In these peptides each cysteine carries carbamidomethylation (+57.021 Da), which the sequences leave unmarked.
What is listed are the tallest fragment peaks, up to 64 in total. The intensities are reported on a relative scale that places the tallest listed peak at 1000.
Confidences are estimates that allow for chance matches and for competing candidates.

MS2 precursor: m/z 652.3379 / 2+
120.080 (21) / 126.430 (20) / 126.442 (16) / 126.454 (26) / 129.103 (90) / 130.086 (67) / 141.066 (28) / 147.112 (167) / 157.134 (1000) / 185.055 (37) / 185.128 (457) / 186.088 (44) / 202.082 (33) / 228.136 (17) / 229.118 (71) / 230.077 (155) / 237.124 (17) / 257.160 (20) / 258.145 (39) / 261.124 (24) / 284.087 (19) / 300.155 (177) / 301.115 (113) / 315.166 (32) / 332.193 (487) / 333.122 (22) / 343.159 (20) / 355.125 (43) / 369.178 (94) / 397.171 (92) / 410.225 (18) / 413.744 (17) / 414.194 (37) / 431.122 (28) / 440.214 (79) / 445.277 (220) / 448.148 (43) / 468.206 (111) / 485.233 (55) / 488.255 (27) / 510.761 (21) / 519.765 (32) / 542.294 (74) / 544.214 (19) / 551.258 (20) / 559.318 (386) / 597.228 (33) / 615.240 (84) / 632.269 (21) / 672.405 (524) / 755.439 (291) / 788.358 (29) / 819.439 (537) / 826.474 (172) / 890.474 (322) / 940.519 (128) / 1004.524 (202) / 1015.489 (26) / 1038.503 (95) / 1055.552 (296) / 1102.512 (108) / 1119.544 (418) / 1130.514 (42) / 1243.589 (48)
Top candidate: ALDNAM(ox)LNIGQK
Estimated probability: 99%
Other contenders: none
Modified residues: oxidation on M6 | Mass error: +0.8 ppm | Order taken from the database: A1-L2, G10-Q11
Peak identities:
mz,ion
147.112,y(1)
332.193,y(3)
445.277,y(4)
559.318,y(5)
672.405,y(6)
819.439,y(7)
410.225,y(7)++
890.474,y(8)
1004.524,y(9)
1119.544,y(10)
185.128,b(2)
300.155,b(3)
414.194,b(4)
485.233,b(5)
632.269,b(6)
129.103,y(1)-H2O
130.086,y(1)-NH3
257.160,y(2)-H2O
258.145,y(2)-NH3
315.166,y(3)-NH3
542.294,y(5)-NH3
755.439,y(7)-CH4SO
826.474,y(8)-CH4SO
940.519,y(9)-CH4SO
1055.552,y(10)-CH4SO
1102.512,y(10)-NH3
397.171,b(4)-NH3
468.206,b(5)-NH3
615.240,b(6)-NH3
157.134,a(2)
186.088,int. NA
202.082,int. DN-CO
228.136,int. LN
229.118,int. LD
230.077,int. DN
261.124,int. M(ox)L
301.115,int. DNA
333.122,int. NAM(ox)
343.159,int. LDN
448.148,int. DNAM(ox)
488.255,int. M(ox)LNI

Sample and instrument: Species sampled: Sordaria macrospora. Sample details: strain: R19027 (wild type); genotype: wild type; genome: PRJNA391581; material: mycelium; time: 7 days; medium: BMM liquid medium; method: trypsin digestion, pH 8. Digestion was done with trypsin.